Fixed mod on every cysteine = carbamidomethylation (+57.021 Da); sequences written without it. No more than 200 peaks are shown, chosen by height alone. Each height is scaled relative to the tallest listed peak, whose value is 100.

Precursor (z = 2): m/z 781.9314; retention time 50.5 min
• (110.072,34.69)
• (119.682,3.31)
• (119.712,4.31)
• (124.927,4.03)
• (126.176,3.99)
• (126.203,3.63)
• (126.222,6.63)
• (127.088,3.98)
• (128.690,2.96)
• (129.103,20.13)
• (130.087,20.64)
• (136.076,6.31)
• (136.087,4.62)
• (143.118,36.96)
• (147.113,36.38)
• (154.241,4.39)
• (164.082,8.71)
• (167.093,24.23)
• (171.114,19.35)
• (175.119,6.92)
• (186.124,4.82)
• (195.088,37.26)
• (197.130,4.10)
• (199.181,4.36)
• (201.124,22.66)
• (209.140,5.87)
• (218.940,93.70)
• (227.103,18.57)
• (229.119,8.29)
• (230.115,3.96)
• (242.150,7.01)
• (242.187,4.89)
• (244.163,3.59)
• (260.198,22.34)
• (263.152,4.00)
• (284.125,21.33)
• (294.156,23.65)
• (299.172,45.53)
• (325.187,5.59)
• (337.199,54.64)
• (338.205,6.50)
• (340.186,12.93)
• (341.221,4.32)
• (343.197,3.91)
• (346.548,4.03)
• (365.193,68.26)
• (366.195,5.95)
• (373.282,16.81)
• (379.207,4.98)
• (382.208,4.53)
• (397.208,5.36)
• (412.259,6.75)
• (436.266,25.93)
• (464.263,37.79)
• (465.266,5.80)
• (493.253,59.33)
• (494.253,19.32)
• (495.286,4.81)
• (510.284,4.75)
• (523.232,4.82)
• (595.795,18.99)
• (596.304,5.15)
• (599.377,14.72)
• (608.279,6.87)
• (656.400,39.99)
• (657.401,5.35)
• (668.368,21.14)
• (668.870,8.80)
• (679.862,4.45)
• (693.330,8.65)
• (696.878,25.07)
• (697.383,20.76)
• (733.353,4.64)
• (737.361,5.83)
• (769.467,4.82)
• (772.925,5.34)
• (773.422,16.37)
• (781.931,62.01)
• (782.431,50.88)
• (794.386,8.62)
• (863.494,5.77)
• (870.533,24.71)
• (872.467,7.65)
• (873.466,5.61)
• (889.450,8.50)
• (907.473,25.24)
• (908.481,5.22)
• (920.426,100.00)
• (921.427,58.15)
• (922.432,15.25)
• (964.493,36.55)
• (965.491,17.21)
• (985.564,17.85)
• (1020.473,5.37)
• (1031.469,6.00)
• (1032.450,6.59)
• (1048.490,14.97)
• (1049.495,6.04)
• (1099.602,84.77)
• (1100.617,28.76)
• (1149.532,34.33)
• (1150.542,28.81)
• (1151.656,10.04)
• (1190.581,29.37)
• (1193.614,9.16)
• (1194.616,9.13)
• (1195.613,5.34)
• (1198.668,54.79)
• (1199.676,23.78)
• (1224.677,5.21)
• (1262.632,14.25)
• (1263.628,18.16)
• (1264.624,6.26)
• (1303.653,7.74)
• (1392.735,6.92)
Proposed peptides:
  AVGHVNDTLGPELIK	99%
Modified residues: none
Calculated monoisotopic mass: 1561.8464 Da
Precursor error: +1.2 ppm
Cleavages seen: 12 of 14
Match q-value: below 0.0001
Species: Drosophila melanogaster
Neutral mass: 1561.848 Da
Fragment assignments:
- imm H, 110.072
- y1-H2O, 129.103
- y1-NH3, 130.087
- a2, 143.118
- y1, 147.113
- internal GH-CO, 167.093
- b2, 171.114
- internal GH, 195.088
- internal PE, 227.103
- y2-H2O, 242.187
- y2, 260.198
- internal GPE, 284.125
- internal VGH, 294.156
- a4, 337.199
- a4 isotope, 338.205
- internal PEL, 340.186
- b4, 365.193
- b4 isotope, 366.195
- y3, 373.282
- internal LGPE, 397.208
- a5, 436.266
- b5, 464.263
- b5 isotope, 465.266
- b12++, 595.795
- y5, 599.377
- y6, 656.400
- y6 isotope, 657.401
- y12++, 668.368
- y12++ isotope, 668.870
- b7, 693.330
- y13++, 696.878
- y13++ isotope, 697.383
- prec-H2O++, 772.925
- prec-NH3++, 773.422
- prec++, 781.931
- prec++ isotope, 782.431
- b8, 794.386
- y8, 870.533
- b9-H2O, 889.450
- b9, 907.473
- b9 isotope, 908.481
- b10, 964.493
- b10 isotope, 965.491
- y9, 985.564
- y10, 1099.602
- b12, 1190.581
- y11, 1198.668
- y11 isotope, 1199.676
- b13, 1303.653
- y13, 1392.735
Probable second peptide in the scan: GLQLTQPNTNNFGR [z=2] - y1 175.119, b3 299.172, y3 379.207, b4 412.259, y4 493.253

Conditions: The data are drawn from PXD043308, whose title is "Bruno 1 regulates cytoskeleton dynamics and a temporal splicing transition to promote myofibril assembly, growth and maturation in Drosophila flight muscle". The material is from Drosophila melanogaster. Recorded for this sample: material: flight muscle. Proteolysis: trypsin. Data were collected with HCD fragmentation on Q Exactive HF.